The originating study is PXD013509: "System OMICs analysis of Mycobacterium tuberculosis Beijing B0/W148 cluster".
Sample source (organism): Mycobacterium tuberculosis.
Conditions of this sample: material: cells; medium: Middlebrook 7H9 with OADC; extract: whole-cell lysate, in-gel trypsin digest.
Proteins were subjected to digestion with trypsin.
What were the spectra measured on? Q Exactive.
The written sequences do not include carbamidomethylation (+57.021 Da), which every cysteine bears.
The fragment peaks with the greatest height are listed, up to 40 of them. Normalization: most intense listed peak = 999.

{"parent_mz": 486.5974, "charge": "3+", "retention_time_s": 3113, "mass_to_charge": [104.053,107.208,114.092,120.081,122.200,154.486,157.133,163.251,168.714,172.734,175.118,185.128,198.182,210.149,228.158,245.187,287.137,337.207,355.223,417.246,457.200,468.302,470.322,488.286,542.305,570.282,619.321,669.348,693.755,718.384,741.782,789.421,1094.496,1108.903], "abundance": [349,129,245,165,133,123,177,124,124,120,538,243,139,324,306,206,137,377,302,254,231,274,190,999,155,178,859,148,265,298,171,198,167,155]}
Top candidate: IAEGAGAVAVMALER [near certain]
Elemental formula: C62H108N18O20S; Monoisotopic mass: 1456.7708 Da; Matched intensity: 50%; Backbone bonds with an ion: 8 of 14; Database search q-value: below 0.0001; Protein's organism: Mycobacterium tuberculosis; Measured neutral mass: 1456.770 Da
Peak labels: [(104.053, "imm M"), (157.133, "a2"), (175.118, "y1"), (185.128, "b2"), (287.137, "y2-NH3"), (417.246, "y3"), (488.286, "y4"), (570.282, "b7"), (619.321, "y5"), (669.348, "b8"), (718.384, "y6"), (789.421, "y7")]